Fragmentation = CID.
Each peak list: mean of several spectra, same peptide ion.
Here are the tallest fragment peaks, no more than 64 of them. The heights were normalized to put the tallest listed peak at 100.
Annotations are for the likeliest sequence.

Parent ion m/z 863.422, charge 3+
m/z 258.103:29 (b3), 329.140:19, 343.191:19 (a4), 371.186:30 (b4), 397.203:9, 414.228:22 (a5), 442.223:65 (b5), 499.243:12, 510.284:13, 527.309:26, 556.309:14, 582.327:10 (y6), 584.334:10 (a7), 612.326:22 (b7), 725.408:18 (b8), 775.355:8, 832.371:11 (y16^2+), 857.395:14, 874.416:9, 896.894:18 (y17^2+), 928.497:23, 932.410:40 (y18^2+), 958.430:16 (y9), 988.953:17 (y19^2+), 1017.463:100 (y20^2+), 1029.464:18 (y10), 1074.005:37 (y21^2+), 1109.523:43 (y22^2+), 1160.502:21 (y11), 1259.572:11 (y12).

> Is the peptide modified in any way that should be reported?
Yes, this peptide has carbamidomethylation on C19.

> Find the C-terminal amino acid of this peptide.
That is lysine (K).

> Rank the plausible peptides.
GEAIAIGIAEMTTAVMATC[+57.0215]DHGAVAK [confident, 99%]

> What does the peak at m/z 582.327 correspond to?
The annotation at m/z 582.327 is y6, which stands for the last 6 residues (HGAVAK), charge 1+.

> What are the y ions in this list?
y6, y9, y10, y11, y12, y16, y17, y18, y19, y20, y21 and y22.